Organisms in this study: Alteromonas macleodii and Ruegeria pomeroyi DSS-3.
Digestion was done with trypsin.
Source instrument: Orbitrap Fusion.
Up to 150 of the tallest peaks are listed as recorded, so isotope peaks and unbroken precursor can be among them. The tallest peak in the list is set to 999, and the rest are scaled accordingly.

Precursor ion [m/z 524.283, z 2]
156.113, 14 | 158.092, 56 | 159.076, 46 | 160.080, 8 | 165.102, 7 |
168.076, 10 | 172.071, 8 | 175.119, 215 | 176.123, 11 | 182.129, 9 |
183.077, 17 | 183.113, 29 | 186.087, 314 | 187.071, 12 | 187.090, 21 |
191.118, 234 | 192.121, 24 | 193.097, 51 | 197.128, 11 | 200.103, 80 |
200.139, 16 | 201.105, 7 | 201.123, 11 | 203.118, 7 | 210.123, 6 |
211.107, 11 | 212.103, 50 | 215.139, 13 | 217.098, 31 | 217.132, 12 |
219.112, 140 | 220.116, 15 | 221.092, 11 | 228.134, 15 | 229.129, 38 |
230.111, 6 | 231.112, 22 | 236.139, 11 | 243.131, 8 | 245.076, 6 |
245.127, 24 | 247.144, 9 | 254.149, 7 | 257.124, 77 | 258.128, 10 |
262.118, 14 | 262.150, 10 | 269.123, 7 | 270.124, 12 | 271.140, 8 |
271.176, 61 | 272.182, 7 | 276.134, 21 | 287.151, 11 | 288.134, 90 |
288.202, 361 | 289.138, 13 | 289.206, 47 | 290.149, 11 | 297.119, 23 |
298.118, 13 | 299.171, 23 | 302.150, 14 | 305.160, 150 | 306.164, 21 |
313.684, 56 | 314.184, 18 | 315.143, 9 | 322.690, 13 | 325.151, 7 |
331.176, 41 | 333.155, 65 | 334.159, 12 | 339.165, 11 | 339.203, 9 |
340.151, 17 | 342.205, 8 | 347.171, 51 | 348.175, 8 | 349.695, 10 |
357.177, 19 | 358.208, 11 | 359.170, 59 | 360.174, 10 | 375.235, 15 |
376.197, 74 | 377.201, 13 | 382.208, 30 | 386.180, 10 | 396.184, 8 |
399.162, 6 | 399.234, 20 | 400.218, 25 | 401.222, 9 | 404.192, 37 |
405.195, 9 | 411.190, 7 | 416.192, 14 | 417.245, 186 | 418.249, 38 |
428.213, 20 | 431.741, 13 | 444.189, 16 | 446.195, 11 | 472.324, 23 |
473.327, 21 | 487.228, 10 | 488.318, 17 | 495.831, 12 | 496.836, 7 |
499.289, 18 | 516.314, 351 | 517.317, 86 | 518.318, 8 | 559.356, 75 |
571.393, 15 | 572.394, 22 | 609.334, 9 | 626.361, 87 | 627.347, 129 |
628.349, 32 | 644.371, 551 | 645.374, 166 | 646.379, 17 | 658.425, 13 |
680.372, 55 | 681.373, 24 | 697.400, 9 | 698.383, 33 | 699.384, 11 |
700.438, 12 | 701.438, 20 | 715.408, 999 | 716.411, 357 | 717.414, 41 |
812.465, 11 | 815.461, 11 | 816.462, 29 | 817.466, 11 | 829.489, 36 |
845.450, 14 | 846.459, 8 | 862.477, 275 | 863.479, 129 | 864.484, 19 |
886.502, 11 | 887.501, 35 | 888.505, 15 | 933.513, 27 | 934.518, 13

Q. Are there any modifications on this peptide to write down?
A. Nope.

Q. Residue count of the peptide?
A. The peptide is 10 residues long.

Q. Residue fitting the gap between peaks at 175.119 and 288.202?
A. gap=113.083; residue=leucine or isoleucine (L/I); residue mass=113.084

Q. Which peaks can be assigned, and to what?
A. a(3) (158.092), b(3)-H2O (168.076), y(1) (175.119), y(1) M+1 (176.123), b(3) (186.087), b(3) M+1 (187.090), AF-CO internal (191.118), AF-CO internal M+1 (192.121), AQ internal (200.103), QV-CO internal (200.139), AQ internal M+1 (201.105), EL-CO internal (215.139), AF internal (219.112), AF internal M+1 (220.116), QV internal (228.134), EL internal (243.131), y(2)-NH3 (271.176), y(2)-NH3 M+1 (272.182), GAF internal (276.134), y(2) (288.202), y(2) M+1 (289.206), AFA internal (290.149), AQV internal (299.171), a(4) (305.160), a(4) M+1 (306.164), y(5)-H2O++ (313.684), y(5)-H2O++ M+1 (314.184), b(4)-H2O (315.143), y(5)++ (322.690), b(4) (333.155), b(4) M+1 (334.159), QVE-H2O internal (339.165), VEL internal (342.205), FAQ internal (347.171), FAQ internal M+1 (348.175), y(6)-NH3++ (349.695), QVE internal (357.177), y(6)++ (358.208), a(5) (376.197), a(5) M+1 (377.201), b(5)-H2O (386.180), y(3)-H2O (399.234), y(3)-NH3 (400.218), y(3)-NH3 M+1 (401.222), b(5) (404.192), b(5) M+1 (405.195), y(3) (417.245), y(3) M+1 (418.249), AQVE internal (428.213), y(7)++ (431.741), y(4)-NH3 (499.289), y(4) (516.314), y(4) M+1 (517.317), y(4) M+2 (518.318), y(5)-H2O (626.361), y(5)-NH3 (627.347), y(5)-NH3 M+1 (628.349), y(5) (644.371), y(5) M+1 (645.374), y(5) M+2 (646.379), y(6)-H2O (697.400), y(6)-NH3 (698.383), y(6)-NH3 M+1 (699.384), y(6) (715.408), y(6) M+1 (716.411), y(6) M+2 (717.414), y(7)-NH3 (845.450), y(7)-NH3 M+1 (846.459), y(7) (862.477), y(7) M+1 (863.479), y(7) M+2 (864.484), y(8) (933.513), y(8) M+1 (934.518)

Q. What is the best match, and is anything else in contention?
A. GGAFAQVELR
Conf.: 99%
Lower-ranked matches: none

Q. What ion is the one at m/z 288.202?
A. Ion: y(2). m/z: 288.202. Corresponds to the last 2 residues (LR), charge 1+.

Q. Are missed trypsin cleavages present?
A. None.